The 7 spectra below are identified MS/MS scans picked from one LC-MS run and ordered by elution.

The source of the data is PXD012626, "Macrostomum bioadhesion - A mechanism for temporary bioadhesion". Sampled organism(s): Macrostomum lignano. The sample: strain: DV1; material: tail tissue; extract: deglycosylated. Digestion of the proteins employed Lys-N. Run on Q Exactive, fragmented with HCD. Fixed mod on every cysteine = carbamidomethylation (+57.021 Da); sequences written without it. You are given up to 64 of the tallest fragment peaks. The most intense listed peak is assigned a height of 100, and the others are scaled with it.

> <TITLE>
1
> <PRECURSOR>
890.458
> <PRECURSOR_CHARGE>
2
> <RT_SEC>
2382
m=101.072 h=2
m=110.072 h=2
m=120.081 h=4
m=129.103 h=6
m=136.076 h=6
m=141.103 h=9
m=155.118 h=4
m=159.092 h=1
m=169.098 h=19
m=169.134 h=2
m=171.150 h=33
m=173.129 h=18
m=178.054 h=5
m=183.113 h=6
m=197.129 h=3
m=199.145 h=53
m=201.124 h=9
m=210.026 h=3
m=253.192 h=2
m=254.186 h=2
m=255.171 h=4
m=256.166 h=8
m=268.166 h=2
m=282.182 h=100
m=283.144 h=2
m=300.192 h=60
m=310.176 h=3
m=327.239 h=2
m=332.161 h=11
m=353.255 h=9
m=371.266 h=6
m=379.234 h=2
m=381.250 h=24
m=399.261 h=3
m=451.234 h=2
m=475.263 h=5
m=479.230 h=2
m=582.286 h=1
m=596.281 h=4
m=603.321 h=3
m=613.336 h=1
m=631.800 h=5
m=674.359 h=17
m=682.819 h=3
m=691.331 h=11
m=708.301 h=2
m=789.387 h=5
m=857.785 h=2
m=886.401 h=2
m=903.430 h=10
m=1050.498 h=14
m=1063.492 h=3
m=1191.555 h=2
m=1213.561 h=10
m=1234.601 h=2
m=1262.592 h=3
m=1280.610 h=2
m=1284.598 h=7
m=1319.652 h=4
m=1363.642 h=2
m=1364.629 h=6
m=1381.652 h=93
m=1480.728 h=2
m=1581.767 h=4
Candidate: VVTVPAYFNDAQRQAT, 0.99
Elemental formula: C79H122N22O25; Monoisotopic mass: 1778.8951 Da; Intensity explained: 87%; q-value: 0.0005; Order taken from the database: R13-T16
Identified fragments: 101.072 = imm. Q; 120.081 = imm. F; 136.076 = imm. Y; 141.103 = PA-28 internal; 169.098 = PA internal; 169.134 = VP-28 internal; 171.150 = a2; 173.129 = VT-28 internal; 183.113 = VT-18 internal; 197.129 = VP internal; 199.145 = b2; 201.124 = VT internal; 268.166 = VPA internal; 282.182 = b3-18; 300.192 = b3; 332.161 = PAY internal; 371.266 = a4; 381.250 = b4-18; 399.261 = b4; 475.263 = y4; 479.230 = PAYF internal; 603.321 = y5; 674.359 = y6; 682.819 = y12-17(2+); 691.331 = y12(2+); 708.301 = PAYFND internal; 789.387 = y7; 886.401 = y8-17; 903.430 = y8; 1050.498 = y9; 1213.561 = y10; 1284.598 = y11; 1363.642 = y12-18; 1364.629 = y12-17; 1381.652 = y12; 1480.728 = y13; 1581.767 = y14

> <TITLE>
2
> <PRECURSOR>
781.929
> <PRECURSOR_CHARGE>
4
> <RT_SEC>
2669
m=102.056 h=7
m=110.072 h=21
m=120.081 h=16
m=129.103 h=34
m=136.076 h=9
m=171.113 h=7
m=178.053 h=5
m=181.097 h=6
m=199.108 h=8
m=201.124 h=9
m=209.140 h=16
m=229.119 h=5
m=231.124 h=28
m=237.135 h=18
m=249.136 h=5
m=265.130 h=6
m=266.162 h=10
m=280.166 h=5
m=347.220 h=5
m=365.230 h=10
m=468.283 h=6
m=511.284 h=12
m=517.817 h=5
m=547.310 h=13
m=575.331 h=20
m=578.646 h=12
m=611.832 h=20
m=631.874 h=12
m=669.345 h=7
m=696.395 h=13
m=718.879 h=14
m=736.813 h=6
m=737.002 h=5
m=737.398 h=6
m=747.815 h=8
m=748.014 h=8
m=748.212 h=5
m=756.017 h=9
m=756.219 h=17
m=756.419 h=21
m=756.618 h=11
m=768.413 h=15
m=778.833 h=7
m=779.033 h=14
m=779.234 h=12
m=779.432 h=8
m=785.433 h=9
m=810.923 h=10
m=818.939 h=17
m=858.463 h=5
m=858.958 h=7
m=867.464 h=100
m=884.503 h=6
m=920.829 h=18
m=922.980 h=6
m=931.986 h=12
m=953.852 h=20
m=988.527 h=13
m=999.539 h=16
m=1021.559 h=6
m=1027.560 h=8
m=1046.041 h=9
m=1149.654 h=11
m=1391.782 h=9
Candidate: KHVPRAVFVDLEPTVVDEVRTGTYRQL, 0.99
Elemental formula: C140H226N40O41; Monoisotopic mass: 3123.6829 Da; Intensity explained: 68%; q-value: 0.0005; Order taken from the database: P4-F8, V19-T21, G22-L27
Identified fragments: 102.056 = imm. E; 110.072 = imm. H; 120.081 = imm. F; 136.076 = imm. Y; 171.113 = AV internal; 181.097 = PT-18 internal; 199.108 = PT internal; 201.124 = TV internal; 209.140 = HV-28 internal; 229.119 = DL internal; 237.135 = HV internal; 249.136 = b2-17; 266.162 = b2; 347.220 = b3-18; 365.230 = b3; 468.283 = b8(2+); 517.817 = b9(2+); 547.310 = y9(2+); 575.331 = b10(2+); 578.646 = y15(3+); 611.832 = y10(2+); 631.874 = b11(2+); 669.345 = y11(2+); 696.395 = b12(2+); 718.879 = y12(2+); 737.398 = y6; 768.413 = y13(2+); 818.939 = y14(2+); 858.463 = y15-18(2+); 858.958 = y15-17(2+); 867.464 = y15(2+); 920.829 = y24(3+); 922.980 = y16-18(2+); 931.986 = y16(2+); 953.852 = y25(3+); 988.527 = y17(2+); 999.539 = y26(3+); 1046.041 = y18(2+); 1149.654 = b10; 1391.782 = b12

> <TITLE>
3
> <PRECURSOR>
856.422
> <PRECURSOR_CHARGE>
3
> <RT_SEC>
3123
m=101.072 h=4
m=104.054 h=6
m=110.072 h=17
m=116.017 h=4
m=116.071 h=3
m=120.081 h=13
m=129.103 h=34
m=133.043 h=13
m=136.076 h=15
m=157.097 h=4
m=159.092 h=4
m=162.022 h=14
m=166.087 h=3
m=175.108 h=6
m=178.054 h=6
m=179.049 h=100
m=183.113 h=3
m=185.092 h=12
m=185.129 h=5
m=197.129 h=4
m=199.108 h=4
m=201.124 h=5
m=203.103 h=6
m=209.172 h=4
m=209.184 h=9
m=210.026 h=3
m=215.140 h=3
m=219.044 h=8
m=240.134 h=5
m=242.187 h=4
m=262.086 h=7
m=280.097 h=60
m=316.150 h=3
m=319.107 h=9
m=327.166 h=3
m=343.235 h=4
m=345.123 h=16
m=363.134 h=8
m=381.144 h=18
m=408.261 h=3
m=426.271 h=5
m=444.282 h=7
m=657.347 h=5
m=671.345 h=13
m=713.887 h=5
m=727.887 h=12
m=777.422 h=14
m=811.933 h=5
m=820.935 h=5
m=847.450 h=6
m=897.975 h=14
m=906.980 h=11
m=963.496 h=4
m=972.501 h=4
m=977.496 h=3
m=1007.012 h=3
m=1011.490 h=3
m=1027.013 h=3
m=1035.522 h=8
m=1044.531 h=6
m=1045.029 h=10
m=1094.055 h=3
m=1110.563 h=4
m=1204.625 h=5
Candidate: KLTTPTYGDLNHLVSATMSGVTTC, 0.99
Elemental formula: C109H179N29O38S2; Monoisotopic mass: 2566.2407 Da; Intensity explained: 77%; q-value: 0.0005; Order taken from the database: K1-L2, P5-D9, L10-N11, A16-T17, S19-G20
Identified fragments: 104.054 = imm. M; 110.072 = imm. H; 129.103 = GV-28 internal; 133.043 = imm. C(cam); 136.076 = imm. Y; 157.097 = GV internal; 175.108 = TT-28 internal; 179.049 = y1; 183.113 = VT-18 internal; 185.092 = TT-18 internal; 197.129 = LT-18 internal; 199.108 = TP internal; 201.124 = VT internal; 203.103 = TT internal; 215.140 = LT internal; 242.187 = b2; 262.086 = y2-18; 280.097 = y2; 343.235 = b3; 363.134 = y3-18; 381.144 = y3; 426.271 = b4-18; 444.282 = b4; 671.345 = b12(2+); 727.887 = b13(2+); 777.422 = b14(2+); 811.933 = b15-18(2+); 820.935 = b15(2+); 847.450 = b16-18(2+); 897.975 = b17-18(2+); 906.980 = b17(2+); 963.496 = b18-18(2+); 972.501 = b18(2+); 977.496 = b9; 1007.012 = b19-18(2+); 1035.522 = b20-18(2+); 1044.531 = b20(2+); 1045.029 = b20(2+) M+1; 1094.055 = b21(2+); 1204.625 = b11

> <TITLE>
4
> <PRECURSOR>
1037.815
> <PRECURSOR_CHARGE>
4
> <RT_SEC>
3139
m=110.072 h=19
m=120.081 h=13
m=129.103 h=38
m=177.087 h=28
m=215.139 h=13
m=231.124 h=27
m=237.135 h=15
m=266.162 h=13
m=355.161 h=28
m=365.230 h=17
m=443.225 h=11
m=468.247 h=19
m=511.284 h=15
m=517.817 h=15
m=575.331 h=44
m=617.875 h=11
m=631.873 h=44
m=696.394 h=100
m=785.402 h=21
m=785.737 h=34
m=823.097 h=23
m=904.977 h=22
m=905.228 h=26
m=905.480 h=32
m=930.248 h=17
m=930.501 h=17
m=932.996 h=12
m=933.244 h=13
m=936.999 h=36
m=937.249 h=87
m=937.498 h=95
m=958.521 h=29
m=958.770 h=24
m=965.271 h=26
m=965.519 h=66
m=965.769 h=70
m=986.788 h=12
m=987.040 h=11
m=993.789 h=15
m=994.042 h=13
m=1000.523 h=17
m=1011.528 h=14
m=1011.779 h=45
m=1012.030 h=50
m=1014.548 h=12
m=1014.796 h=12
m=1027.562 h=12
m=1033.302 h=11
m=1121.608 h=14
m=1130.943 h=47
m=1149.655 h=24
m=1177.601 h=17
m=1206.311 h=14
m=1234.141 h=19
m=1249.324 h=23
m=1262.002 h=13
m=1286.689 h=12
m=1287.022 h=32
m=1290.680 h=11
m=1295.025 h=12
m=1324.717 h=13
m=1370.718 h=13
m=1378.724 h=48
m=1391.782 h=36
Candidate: KHVPRAVFVDLEPTVVDEVRTGTYRQLFHPEQLITG at M+1, 0.90
Elemental formula: C188H296N52O54; Monoisotopic mass: 4146.2014 Da; Intensity explained: 35%; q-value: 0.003; Order taken from the database: K1-H2, P4-V9, P13-H29, P30-E31, Q32-L33, T35-G36
Identified fragments: 110.072 = imm. H; 120.081 = imm. F; 177.087 = y2; 266.162 = b2; 355.161 = PEQ internal; 365.230 = b3; 468.247 = PEQL internal; 517.817 = b9(2+); 575.331 = b10(2+); 631.873 = b11(2+); 696.394 = b12(2+); 1000.523 = y17-17(2+); 1033.302 = precursor-17(4+); 1130.943 = b29(3+); 1149.655 = b10; 1206.311 = b31(3+); 1286.689 = b33(3+); 1287.022 = b33(3+) M+1; 1378.724 = y24(2+); 1391.782 = b12

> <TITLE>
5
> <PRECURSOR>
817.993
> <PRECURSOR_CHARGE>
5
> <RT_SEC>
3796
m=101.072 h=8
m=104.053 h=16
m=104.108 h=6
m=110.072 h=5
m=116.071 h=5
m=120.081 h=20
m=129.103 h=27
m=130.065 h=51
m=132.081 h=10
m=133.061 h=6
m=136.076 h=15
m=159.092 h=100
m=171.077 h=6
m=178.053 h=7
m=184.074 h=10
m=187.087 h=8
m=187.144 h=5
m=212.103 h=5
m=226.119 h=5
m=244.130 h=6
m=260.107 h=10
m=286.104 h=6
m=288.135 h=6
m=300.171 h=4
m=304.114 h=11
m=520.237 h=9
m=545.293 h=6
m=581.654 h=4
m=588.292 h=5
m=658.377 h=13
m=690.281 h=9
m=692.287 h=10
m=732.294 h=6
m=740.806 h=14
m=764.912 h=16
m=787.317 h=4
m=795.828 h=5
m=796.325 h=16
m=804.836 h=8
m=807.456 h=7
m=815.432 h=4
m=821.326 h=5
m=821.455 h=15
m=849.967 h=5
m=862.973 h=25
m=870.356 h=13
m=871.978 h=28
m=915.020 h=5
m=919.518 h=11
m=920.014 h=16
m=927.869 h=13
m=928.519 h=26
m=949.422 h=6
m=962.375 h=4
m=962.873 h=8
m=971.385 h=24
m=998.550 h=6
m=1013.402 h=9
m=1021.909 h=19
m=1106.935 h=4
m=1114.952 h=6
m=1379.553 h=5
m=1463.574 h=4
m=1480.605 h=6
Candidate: KDSTLIMQLLRDNLTLWTSDMQTGDEEKEGDKDSGN at M+2, 0.99
Elemental formula: C169H275N47O66S2; Monoisotopic mass: 4082.9049 Da; Intensity explained: 71%; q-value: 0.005; Order taken from the database: K1-D2, S3-L5, M7-N13, G24-E27, G30-D31, K32-G35
Identified fragments: 101.072 = imm. Q; 104.053 = imm. M; 133.061 = y1; 159.092 = imm. W; 226.119 = b2-18; 244.130 = b2; 260.107 = MQ internal; 286.104 = DST-18 internal; 288.135 = WT internal; 300.171 = LW internal; 304.114 = DST internal; 520.237 = y5; 545.293 = b5; 581.654 = b15(3+); 658.377 = b6; 690.281 = y13(2+); 692.287 = y7; 732.294 = y14-17(2+); 740.806 = y14(2+); 764.912 = b13(2+); 795.828 = y15-18(2+); 796.325 = y15-17(2+); 804.836 = y15(2+); 821.326 = y8; 821.455 = b14(2+); 862.973 = b15-18(2+); 870.356 = y16(2+); 871.978 = b15(2+); 919.518 = b16-18(2+); 920.014 = b16-17(2+); 927.869 = y17(2+); 928.519 = b16(2+); 949.422 = y9; 962.375 = y18-18(2+); 962.873 = y18-17(2+); 971.385 = y18(2+); 1013.402 = y19-17(2+); 1021.909 = y19(2+); 1114.952 = y20(2+); 1379.553 = y13; 1463.574 = y14-17; 1480.605 = y14

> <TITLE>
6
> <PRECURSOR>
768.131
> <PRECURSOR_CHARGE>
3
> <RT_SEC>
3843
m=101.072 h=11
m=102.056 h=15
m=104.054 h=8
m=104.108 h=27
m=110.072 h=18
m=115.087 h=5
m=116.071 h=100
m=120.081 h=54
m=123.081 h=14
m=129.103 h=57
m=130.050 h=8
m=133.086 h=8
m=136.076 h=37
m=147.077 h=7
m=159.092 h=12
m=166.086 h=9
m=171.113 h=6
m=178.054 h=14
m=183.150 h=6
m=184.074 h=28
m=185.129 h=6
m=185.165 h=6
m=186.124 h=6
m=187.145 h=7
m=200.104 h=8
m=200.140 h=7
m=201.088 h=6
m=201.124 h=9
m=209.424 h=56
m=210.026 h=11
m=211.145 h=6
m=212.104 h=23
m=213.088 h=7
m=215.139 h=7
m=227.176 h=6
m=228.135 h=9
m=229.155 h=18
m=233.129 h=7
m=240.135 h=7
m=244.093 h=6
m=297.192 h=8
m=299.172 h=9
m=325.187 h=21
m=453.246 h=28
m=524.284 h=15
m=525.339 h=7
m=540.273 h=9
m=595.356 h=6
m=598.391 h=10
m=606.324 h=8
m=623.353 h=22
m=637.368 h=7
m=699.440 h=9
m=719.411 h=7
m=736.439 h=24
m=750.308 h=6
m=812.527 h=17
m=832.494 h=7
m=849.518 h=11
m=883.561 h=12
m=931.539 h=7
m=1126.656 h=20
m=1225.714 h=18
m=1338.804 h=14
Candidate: KLLSGVTIAQ[Deamidated]GGVLPNIQAVLLP, 0.85
Elemental formula: C106H184N26O30; Monoisotopic mass: 2301.3672 Da; Intensity explained: 36%; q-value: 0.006; Order taken from the database: K1-V6, Q10-G12, P15-A19, V20-L21
Identified fragments: 101.072 = imm. Q; 116.071 = y1; 211.145 = y2-18; 229.155 = y2; 244.093 = Q[Deamidated]GG internal; 299.172 = QAV internal; 325.187 = LPN internal; 453.246 = PNIQ internal; 524.284 = PNIQA internal; 598.391 = b6; 623.353 = PNIQAV internal; 699.440 = b7; 812.527 = b8; 883.561 = b9; 931.539 = b19(2+); 1126.656 = b12; 1225.714 = b13; 1338.804 = b14

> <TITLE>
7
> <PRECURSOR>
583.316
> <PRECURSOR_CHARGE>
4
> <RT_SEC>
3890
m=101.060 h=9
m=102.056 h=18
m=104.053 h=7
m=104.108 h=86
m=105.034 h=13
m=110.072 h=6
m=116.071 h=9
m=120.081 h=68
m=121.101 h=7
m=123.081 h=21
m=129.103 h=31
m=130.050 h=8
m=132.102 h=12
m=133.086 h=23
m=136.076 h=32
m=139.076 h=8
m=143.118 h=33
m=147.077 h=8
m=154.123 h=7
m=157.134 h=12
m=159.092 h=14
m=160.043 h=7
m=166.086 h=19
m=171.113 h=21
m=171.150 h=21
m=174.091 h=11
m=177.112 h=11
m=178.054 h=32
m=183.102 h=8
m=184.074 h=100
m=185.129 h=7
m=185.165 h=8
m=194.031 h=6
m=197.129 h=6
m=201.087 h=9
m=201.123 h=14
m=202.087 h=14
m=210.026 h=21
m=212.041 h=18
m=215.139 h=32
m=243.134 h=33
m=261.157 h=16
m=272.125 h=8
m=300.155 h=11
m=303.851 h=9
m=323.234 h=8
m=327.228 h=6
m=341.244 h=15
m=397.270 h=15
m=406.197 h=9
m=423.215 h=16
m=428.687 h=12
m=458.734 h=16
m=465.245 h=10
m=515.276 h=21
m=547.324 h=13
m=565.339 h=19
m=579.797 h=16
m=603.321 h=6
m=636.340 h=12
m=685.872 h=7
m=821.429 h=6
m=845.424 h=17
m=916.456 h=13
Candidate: AVLEYLAAEVLELAGNAARDNK, 0.90
Elemental formula: C102H168N28O34; Monoisotopic mass: 2329.2278 Da; Intensity explained: 28%; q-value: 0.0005; Order taken from the database: A1-V2, L3-L6, A7-E9, G15-A17, A18-D20, N21-K22
Identified fragments: 102.056 = imm. E; 129.103 = y1-18; 136.076 = imm. Y; 143.118 = a2; 171.113 = b2; 261.157 = y2; 272.125 = AAE internal; 300.155 = AEV internal; 406.197 = LEY internal; 423.215 = y8(2+); 458.734 = y9(2+); 515.276 = y10(2+); 579.797 = y11(2+); 603.321 = y5; 636.340 = y12(2+); 685.872 = y13(2+); 821.429 = y16(2+); 845.424 = y8; 916.456 = y9